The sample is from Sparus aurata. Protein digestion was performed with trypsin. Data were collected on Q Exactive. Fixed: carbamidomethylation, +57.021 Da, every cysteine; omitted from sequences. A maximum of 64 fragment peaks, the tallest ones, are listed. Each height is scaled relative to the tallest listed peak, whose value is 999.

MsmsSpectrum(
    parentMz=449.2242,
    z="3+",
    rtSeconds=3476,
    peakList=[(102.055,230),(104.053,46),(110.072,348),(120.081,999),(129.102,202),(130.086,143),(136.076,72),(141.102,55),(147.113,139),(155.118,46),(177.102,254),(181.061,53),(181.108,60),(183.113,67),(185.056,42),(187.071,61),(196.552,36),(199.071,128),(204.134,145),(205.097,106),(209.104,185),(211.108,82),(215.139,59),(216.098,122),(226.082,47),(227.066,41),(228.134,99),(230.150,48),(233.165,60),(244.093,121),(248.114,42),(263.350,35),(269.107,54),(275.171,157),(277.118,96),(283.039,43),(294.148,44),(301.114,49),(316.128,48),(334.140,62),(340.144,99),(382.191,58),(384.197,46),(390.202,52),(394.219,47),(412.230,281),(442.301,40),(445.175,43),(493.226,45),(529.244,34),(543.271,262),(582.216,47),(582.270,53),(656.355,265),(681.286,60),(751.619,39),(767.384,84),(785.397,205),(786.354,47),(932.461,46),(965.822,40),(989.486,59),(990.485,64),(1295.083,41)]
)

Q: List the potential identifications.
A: INEGFELMHAGK
Estimated confidence: 0.99

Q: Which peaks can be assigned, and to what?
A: 102.055 (imm. E), 104.053 (imm. M), 110.072 (imm. H), 120.081 (imm. F), 129.102 (y(1)-18), 130.086 (y(1)-17), 147.113 (y(1)), 177.102 (internal GF-28), 181.108 (internal HA-28), 187.071 (internal EG), 204.134 (y(2)), 205.097 (internal GF), 209.104 (internal HA), 211.108 (b(2)-17), 216.098 (internal NE-28), 226.082 (internal NE-18), 228.134 (b(2)), 244.093 (internal NE), 269.107 (internal MH), 275.171 (y(3)), 277.118 (internal FE), 301.114 (internal NEG), 316.128 (internal EGF-18), 334.140 (internal EGF), 340.144 (internal MHA), 382.191 (internal LMH), 384.197 (y(7)-18^2), 390.202 (internal FEL), 394.219 (y(4)-18), 412.230 (y(4)), 543.271 (y(5)), 656.355 (y(6)), 767.384 (y(7)-18), 785.397 (y(7)), 932.461 (y(8)), 989.486 (y(9)), 990.485 (y(9) 13C)

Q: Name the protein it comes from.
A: Alcohol dehydrogenase class-3 (P79896), residues 357 to 368; number of other genes with the same peptide: 1.

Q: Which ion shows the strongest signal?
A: m/z 120.081 is labelled imm. F, which refers to the immonium ion of phenylalanine.

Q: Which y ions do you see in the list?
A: y1, y2, y3, y4, y5, y6, y7, y8 and y9.